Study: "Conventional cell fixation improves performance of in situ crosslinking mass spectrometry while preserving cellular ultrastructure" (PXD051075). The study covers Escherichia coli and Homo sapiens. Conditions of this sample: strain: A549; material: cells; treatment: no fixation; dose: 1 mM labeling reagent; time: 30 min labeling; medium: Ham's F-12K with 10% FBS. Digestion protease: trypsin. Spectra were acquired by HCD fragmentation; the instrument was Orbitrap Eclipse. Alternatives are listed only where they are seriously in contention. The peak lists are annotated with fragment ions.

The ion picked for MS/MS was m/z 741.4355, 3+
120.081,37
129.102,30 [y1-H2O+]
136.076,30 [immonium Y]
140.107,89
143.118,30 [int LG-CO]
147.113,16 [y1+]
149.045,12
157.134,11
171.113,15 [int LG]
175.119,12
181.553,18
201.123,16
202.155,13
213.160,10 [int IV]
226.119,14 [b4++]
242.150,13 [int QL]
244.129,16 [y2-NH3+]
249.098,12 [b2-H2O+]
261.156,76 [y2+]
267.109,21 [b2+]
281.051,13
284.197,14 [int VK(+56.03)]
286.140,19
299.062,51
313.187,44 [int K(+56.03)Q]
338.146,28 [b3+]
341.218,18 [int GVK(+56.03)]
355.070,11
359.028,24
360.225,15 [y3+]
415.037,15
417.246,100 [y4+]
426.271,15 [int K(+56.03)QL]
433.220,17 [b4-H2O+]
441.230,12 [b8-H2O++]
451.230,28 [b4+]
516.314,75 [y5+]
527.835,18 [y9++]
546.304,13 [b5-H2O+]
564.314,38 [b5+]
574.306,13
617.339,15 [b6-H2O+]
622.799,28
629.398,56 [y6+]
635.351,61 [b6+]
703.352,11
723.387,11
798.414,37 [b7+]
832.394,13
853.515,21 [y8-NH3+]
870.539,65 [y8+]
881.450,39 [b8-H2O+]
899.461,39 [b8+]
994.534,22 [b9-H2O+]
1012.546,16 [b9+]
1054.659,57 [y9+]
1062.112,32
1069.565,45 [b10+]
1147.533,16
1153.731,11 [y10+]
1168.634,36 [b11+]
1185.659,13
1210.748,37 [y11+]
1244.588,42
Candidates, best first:
* EHALLAYTLGVK(+56.03)QLIVGVNK, good
Modified residues: propionylation on K12 | Elemental formula: C103H172N26O28 | Precursor mass error: +0.6 ppm | Backbone bonds with an ion: 17 of 19 | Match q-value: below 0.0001 | Observed mass: 2221.285 Da